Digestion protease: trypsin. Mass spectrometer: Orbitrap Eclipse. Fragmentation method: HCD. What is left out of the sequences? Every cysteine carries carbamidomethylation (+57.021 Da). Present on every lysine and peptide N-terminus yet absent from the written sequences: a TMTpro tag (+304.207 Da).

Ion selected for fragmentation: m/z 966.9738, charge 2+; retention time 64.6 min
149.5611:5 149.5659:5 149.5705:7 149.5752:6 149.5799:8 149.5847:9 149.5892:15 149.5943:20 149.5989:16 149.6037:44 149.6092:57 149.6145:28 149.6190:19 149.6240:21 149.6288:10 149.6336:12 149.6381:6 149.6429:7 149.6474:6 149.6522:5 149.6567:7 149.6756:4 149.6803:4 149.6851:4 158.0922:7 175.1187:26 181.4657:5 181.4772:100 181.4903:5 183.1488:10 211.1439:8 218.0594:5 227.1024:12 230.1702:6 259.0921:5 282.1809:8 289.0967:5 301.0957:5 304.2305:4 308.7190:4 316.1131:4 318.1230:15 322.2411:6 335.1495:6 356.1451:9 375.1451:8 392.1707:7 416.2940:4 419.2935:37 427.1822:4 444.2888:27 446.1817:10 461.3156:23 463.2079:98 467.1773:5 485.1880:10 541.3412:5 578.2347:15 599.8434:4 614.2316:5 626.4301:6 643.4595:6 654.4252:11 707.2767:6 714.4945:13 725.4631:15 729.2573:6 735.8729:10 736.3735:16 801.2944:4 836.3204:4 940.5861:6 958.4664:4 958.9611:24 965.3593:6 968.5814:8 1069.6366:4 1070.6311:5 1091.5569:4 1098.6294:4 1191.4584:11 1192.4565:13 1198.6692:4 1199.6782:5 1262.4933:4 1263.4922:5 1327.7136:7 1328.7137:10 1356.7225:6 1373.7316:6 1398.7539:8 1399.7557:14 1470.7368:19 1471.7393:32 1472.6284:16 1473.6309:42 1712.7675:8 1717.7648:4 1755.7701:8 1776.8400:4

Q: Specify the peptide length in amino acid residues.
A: A total of 14 residues.

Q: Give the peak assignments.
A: {"175.1187": "y1", "335.1495": "y2", "392.1707": "y3", "463.2079": "y4", "578.2347": "y5", "707.2767": "y6", "836.3204": "y7", "965.3593": "y8", "1191.4584": "y10", "1262.4933": "y11", "1472.6284": "y13", "461.3156": "b1", "968.5814": "b6", "1470.7368": "b10", "735.8729": "b10++", "158.0922": "y1-NH3", "318.1230": "y2-NH3", "375.1451": "y3-NH3", "446.1817": "y4-NH3", "541.3412": "b2-NH3", "654.4252": "b3-NH3", "725.4631": "b4-NH3", "643.4595": "a3", "940.5861": "a6", "958.4664": "prec-NH3++", "282.1809": "internal PLA", "289.0967": "internal AGC", "316.1131": "internal EDA", "356.1451": "internal PEE", "427.1822": "internal APEE", "485.1880": "internal PEEE", "614.2316": "internal PEEEE", "729.2573": "internal PEEEED", "736.3735": "b10++ iso1", "1192.4565": "y10 iso1", "1263.4922": "y11 iso1", "1471.7393": "b10 iso1"}

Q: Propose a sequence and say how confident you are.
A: RPLAPEEEEDAGCR
Estimated confidence: 99%

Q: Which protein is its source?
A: Protein FAM131B (FAM131B, Q86XD5, Homo sapiens), residues 278 to 291 (not unique: other genes encoding it, 1).

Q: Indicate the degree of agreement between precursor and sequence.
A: m/z calculated: 966.9739. Resulting error: -0.1 ppm.

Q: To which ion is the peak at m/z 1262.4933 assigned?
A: m/z 1262.4933 = y11; the last 11 residues (APEEEEDAGCR), charge 1+.

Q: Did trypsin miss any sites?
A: None.